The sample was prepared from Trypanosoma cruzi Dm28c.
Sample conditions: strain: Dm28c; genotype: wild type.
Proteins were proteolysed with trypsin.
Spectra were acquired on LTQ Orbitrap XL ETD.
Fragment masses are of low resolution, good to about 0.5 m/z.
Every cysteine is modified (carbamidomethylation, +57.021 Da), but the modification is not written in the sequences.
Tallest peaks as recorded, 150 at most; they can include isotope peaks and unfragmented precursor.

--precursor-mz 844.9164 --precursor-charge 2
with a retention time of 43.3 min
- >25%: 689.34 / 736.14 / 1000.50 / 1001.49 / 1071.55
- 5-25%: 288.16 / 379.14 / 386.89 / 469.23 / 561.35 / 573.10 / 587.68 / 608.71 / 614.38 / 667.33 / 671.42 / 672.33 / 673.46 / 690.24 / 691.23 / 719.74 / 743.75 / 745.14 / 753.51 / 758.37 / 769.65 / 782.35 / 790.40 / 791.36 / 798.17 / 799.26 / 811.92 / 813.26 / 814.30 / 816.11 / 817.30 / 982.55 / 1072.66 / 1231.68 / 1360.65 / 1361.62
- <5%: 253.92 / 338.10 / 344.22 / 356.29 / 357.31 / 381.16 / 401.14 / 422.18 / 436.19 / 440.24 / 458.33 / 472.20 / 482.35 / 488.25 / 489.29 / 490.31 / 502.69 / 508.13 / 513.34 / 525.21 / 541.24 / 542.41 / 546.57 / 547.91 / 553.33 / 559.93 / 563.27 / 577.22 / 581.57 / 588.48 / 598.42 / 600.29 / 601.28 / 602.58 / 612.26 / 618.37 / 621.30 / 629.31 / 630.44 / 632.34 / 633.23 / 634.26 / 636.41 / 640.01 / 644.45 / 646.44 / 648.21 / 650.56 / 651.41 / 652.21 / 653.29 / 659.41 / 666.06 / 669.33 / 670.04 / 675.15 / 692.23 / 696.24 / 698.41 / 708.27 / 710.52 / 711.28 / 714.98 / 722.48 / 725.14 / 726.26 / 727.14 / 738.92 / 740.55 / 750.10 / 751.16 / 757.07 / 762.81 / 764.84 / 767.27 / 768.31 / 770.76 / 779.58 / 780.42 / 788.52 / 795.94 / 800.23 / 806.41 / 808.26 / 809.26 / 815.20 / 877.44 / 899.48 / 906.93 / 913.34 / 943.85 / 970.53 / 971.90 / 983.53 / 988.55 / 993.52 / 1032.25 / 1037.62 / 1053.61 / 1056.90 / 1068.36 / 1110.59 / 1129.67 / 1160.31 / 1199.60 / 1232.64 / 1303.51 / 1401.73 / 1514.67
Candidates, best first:
- SLQECAPLTQASDLR, confident
PTMs: only the fixed ones
Chemical formula: C69H117N21O26S
Theoretical neutral mass: 1687.8199 Da
Mass error: -1.0 ppm
Protein: Isopentenyl-diphosphate delta-isomerase (TCDM_01649, V5BPC4)
Location: 264-278
Residues whose order the peaks leave open: S1-L2, P7-L8, T9-Q10, S12-D13
Marked peaks: 288.16: y2, 490.31: y4, 561.35: y5, 790.40: y7, 1000.50: y9, 1071.55: y10, 1231.68: y11, 1360.65: y12, 745.14: y13++, 899.48: b8, 1199.60: b11, 1514.67: b14, 472.20: y4-H2O, 736.14: y13-H2O++, 440.24: b4-H2O, 600.29: b5-H2O, 601.28: b5-NH3, 1110.59: b10-H2O, 689.34: y6 or b6, 1001.49: y9 isotope, 1072.66: y10 isotope, 1232.64: y11 isotope, 1361.62: y12 isotope